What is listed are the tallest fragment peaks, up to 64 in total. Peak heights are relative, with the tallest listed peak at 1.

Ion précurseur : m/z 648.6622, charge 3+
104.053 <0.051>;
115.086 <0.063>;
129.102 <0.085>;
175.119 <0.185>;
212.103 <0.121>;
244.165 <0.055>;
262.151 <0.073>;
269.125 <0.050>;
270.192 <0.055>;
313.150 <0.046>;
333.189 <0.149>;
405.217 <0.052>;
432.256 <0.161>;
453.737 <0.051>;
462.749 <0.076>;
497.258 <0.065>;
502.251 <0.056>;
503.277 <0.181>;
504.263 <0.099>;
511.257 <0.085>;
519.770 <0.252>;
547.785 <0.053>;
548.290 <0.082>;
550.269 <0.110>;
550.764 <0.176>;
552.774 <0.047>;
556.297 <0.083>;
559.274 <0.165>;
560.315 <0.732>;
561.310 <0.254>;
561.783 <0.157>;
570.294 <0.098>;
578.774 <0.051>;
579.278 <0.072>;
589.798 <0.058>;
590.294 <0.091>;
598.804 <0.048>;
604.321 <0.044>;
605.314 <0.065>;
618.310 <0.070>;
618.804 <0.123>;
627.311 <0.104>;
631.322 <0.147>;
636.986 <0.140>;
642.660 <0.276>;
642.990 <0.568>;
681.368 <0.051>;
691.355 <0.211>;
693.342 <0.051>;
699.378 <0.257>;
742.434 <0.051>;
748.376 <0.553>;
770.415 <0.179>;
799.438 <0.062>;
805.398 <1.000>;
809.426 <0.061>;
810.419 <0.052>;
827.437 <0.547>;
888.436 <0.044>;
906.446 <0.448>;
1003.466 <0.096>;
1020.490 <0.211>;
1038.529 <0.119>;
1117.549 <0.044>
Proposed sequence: RLKEGDAGPNTGGMGAVASR [almost certain, 99%]
Modified residues: none | Matched intensity: 83% | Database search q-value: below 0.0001 | Source protein: Phosphoribosylamine--glycine ligase (purD, B2UN65) | Residues: 212-231 | Protein's organism: Akkermansia muciniphila | Observed mass: 1942.965 Da | Order not fixed by the main ion series: R1-L2, K3-D6, G15-A16
Matched peaks:
104.053 <0.051> <imm(M)>;
115.086 <0.063> <none>;
129.102 <0.085> <none>;
175.119 <0.185> <y1>;
212.103 <0.121> <int. PN>;
244.165 <0.055> <none>;
262.151 <0.073> <y2>;
269.125 <0.050> <int. GPN>;
270.192 <0.055> <b2>;
313.150 <0.046> <int. PNT>;
333.189 <0.149> <y3>;
405.217 <0.052> <b8-H2O++>;
432.256 <0.161> <y4>;
453.737 <0.051> <none>;
462.749 <0.076> <b9++>;
497.258 <0.065> <none>;
502.251 <0.056> <none>;
503.277 <0.181> <none>;
504.263 <0.099> <none>;
511.257 <0.085> <b10-NH3++>;
519.770 <0.252> <b10++>;
547.785 <0.053> <none>;
548.290 <0.082> <none>;
550.269 <0.110> <y12-H2O++>;
550.764 <0.176> <y12-NH3++>;
552.774 <0.047> <none>;
556.297 <0.083> <none>;
559.274 <0.165> <y12++>;
560.315 <0.732> <y6>;
561.310 <0.254> <none>;
561.783 <0.157> <b11-NH3++>;
570.294 <0.098> <b11++>;
578.774 <0.051> <y13-H2O++>;
579.278 <0.072> <y13-H2O++ isotope>;
589.798 <0.058> <b12-H2O++>;
590.294 <0.091> <b12-NH3++>;
598.804 <0.048> <b12++>;
604.321 <0.044> <none>;
605.314 <0.065> <none>;
618.310 <0.070> <b13-H2O++>;
618.804 <0.123> <b13-NH3++>;
627.311 <0.104> <b13++>;
631.322 <0.147> <none>;
636.986 <0.140> <none>;
642.660 <0.276> <precursor-H2O+++>;
642.990 <0.568> <precursor-NH3+++>;
681.368 <0.051> <b6-H2O>;
691.355 <0.211> <y7>;
693.342 <0.051> <none>;
699.378 <0.257> <b6>;
742.434 <0.051> <none>;
748.376 <0.553> <y8>;
770.415 <0.179> <b7>;
799.438 <0.062> <a8>;
805.398 <1.000> <y9>;
809.426 <0.061> <b8-H2O>;
810.419 <0.052> <none>;
827.437 <0.547> <b8>;
888.436 <0.044> <y10-H2O>;
906.446 <0.448> <y10>;
1003.466 <0.096> <y11-NH3>;
1020.490 <0.211> <y11>;
1038.529 <0.119> <b10>;
1117.549 <0.044> <y12>

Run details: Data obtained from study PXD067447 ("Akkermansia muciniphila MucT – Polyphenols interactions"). Organism of origin: Akkermansia muciniphila ATCC BAA-835. Sample details: strain: MucT (ATCC BAA-835); material: cells; medium: basal medium; treatment: vehicle control; time: 21 h. Digestion was done with trypsin. Precursors were fragmented using HCD; instrument: Orbitrap Exploris 480.